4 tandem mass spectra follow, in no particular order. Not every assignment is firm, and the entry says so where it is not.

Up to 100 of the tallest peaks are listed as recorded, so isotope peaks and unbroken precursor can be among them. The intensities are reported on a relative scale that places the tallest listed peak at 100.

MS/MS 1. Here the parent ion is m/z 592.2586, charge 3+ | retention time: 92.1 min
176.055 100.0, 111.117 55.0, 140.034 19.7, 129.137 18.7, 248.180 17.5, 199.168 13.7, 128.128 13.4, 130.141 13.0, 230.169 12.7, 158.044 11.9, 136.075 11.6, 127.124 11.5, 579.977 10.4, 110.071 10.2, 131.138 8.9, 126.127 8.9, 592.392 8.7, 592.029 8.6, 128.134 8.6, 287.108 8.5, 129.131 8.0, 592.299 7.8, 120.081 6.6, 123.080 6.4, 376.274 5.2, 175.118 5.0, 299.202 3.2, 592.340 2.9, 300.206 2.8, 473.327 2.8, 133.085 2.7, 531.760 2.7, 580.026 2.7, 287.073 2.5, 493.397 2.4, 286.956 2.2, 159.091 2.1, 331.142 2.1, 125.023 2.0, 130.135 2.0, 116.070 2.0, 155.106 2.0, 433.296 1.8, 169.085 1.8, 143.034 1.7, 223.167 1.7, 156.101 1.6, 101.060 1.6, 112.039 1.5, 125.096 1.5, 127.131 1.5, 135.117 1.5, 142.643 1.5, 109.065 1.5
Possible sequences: no confident match

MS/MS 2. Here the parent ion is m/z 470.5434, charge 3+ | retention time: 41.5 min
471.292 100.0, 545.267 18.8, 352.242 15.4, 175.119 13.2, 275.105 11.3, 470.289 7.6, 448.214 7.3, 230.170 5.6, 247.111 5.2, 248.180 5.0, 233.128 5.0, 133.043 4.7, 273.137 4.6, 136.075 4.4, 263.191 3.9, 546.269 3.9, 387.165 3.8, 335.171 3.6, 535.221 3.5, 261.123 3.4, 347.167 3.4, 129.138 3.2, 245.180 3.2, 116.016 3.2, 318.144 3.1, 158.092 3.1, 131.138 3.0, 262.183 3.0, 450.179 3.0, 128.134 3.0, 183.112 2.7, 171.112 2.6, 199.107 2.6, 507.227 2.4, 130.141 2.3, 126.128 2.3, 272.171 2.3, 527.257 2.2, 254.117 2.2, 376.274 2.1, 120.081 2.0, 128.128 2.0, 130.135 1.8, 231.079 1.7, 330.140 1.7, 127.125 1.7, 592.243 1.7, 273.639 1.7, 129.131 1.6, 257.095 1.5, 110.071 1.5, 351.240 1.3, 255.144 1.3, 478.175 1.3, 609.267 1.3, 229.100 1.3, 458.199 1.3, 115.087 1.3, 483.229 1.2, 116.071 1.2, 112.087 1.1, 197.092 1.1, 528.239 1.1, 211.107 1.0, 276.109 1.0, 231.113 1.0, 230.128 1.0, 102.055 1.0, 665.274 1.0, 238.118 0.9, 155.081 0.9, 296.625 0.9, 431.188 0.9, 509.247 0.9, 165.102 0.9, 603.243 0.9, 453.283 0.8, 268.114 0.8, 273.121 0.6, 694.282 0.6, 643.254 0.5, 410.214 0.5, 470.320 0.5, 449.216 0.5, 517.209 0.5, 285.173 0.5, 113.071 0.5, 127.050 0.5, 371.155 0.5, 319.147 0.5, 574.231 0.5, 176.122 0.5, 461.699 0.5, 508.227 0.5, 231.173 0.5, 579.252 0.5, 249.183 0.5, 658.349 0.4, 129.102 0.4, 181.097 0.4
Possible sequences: unassigned

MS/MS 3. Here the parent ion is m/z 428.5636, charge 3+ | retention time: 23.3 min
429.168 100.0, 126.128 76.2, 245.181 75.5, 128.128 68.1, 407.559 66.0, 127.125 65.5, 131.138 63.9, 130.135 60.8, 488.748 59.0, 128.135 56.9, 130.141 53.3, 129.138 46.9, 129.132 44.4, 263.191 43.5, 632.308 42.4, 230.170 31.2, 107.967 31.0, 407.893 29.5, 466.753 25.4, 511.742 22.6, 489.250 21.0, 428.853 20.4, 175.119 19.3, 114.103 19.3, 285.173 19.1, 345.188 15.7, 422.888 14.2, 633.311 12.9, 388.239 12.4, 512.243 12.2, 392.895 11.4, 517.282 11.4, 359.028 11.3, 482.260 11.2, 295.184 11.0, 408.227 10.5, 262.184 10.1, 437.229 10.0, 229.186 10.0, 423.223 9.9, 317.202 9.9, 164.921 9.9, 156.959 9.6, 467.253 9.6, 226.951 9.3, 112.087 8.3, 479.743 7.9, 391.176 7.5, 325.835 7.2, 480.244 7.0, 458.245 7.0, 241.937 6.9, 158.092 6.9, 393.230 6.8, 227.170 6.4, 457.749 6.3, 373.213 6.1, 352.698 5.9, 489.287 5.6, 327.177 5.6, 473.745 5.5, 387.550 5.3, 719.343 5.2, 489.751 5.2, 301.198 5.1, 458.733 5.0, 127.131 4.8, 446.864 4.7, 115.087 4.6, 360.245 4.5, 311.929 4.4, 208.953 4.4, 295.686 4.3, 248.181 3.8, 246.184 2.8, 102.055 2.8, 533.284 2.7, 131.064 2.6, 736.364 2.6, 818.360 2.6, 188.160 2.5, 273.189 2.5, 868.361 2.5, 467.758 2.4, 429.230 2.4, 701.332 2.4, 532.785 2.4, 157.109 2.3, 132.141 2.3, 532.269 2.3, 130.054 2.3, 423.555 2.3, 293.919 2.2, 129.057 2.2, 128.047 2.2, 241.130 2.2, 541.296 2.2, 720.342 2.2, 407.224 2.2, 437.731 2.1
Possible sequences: no peptide assigned

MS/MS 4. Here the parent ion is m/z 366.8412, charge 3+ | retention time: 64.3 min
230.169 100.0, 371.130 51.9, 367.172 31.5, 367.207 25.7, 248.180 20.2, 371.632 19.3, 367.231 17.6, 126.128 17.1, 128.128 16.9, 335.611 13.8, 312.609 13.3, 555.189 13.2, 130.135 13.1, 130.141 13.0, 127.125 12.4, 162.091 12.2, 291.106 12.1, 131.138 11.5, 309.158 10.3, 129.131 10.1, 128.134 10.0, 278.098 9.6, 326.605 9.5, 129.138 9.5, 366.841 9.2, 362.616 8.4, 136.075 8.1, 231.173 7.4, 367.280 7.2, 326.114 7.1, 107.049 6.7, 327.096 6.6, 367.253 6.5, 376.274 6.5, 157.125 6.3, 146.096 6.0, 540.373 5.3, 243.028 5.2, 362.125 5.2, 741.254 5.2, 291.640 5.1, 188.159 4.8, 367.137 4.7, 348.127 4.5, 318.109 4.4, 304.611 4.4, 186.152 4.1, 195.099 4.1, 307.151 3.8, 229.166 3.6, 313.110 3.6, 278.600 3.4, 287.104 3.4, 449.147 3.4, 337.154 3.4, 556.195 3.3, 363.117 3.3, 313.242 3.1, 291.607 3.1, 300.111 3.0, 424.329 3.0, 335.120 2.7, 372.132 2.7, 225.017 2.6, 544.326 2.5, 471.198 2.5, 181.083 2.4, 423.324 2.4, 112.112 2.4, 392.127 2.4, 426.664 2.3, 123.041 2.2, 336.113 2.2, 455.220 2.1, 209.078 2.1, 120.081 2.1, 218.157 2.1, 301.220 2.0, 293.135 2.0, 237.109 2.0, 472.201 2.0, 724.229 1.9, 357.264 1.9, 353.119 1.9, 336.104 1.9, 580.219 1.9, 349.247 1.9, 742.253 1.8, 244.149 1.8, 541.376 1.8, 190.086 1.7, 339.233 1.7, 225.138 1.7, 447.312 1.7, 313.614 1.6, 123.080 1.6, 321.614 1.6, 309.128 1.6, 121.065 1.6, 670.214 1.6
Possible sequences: no confident match

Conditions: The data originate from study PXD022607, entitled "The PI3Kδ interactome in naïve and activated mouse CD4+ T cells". The analysed material came from Mus musculus. Experimental condition: material: CD4+ T cell blasts; extract: streptavidin affinity purification; mixed: p110δ-AviTag vs control pull-down, unstimulated vs TCR-stimulated. For digestion, trypsin was used. Acquisition details: instrument Q Exactive Plus, fragmentation HCD.